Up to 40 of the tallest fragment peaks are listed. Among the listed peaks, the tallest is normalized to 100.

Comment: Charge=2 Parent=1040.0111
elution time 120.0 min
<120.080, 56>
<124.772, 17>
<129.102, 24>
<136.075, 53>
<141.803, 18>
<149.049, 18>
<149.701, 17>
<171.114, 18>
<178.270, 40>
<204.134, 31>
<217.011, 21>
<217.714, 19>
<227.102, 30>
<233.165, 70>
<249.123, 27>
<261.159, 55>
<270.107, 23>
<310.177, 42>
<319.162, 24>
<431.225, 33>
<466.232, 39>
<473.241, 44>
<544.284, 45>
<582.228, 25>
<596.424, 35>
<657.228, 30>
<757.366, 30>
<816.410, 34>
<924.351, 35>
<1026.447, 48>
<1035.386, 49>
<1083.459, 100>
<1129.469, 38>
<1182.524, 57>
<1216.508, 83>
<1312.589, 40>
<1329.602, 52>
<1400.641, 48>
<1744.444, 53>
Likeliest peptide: IFLGTFALSSGYYDAYYK - 90%
Modified residues: none
Precursor mass error: +1.9 ppm
Explained intensity: 46%
Protein's organism: Staphylococcus aureus
Neutral mass: 2078.008 Da
Peak annotations: 120.080 = imm(F), 129.102 = y1-18, 136.075 = imm(Y), 171.114 = internal LG, 233.165 = a2, 249.123 = internal TF, 261.159 = b2, 310.177 = y2, 473.241 = y3, 544.284 = y4, 1129.469 = y9, 1216.508 = y10, 1312.589 = y11-17, 1329.602 = y11, 1400.641 = y12

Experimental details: In terms of species, the sample is from Staphylococcus aureus. The sample was digested using trypsin. Spectrometer: Orbitrap Fusion Lumos.